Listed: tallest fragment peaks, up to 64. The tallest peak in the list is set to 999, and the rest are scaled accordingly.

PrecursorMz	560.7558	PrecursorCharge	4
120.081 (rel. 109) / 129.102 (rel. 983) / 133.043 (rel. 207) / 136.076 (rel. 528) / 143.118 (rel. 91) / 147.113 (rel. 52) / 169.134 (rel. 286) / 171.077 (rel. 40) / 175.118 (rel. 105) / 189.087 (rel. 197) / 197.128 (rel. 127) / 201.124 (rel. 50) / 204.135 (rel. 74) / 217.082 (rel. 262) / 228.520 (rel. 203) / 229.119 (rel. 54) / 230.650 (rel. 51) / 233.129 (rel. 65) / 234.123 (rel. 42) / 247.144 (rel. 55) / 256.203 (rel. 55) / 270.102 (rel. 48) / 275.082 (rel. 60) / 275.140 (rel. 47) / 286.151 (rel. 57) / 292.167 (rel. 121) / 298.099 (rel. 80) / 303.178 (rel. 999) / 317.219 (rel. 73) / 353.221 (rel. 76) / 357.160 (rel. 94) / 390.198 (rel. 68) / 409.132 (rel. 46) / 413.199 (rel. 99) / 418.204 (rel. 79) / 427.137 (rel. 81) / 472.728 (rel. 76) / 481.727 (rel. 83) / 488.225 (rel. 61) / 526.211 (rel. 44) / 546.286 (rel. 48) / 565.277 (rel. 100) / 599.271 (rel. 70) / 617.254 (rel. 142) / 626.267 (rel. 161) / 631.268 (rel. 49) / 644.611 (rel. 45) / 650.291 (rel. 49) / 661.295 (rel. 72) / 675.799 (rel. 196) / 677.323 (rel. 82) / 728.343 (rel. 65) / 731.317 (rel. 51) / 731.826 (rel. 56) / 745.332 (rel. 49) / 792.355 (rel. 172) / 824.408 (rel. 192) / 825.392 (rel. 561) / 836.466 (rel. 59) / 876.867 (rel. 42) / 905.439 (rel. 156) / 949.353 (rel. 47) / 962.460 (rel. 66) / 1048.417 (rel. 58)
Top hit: YKPVC[Carbamidomethyl]NQVEC[Carbamidomethyl]HPYFN[Deamidated]QR
Confidence: 98%
Mods: carbamidomethylation on C5, carbamidomethylation on C10 and deamidation on N15 | Elemental formula: C98H142N28O29S2 | Monoisotopic mass: 2238.9939 Da | Intensity explained: 57%
Ions assigned: Imm-F 120.081 | Imm-C(cam) 133.043 | Imm-Y 136.076 | internal PV-CO 169.134 | y1 175.118 | internal PV 197.128 | internal VE-CO 201.124 | internal VE 229.119 | internal C[Carbamidomethyl]H-CO 270.102 | internal C[Carbamidomethyl]N 275.082 | b2-NH3 275.140 | y2-NH3 286.151 | b2 292.167 | internal C[Carbamidomethyl]H 298.099 | y2 303.178 | internal PVC[Carbamidomethyl] 357.160 | y6^2+ 413.199 | y3 418.204 | y7^2+ 481.727 | internal VEC[Carbamidomethyl]H 526.211 | y4 565.277 | y9-H2O^2+ 617.254 | y9^2+ 626.267 | b10-NH3^2+ 631.268 | y15^3+ 650.291 | y10^2+ 675.799 | y5 728.343 | y11-NH3^2+ 731.317 | y11-NH3^2+ isotope 731.826 | b6-NH3 745.332 | y6 825.392 | y13^2+ 876.867 | y7 962.460

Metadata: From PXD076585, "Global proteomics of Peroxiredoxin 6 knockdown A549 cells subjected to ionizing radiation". The sample is from Homo sapiens. Sample conditions: strain: A549; material: cells. Proteins were proteolysed with trypsin. Instrument = Orbitrap Exploris 480; fragmentation = HCD.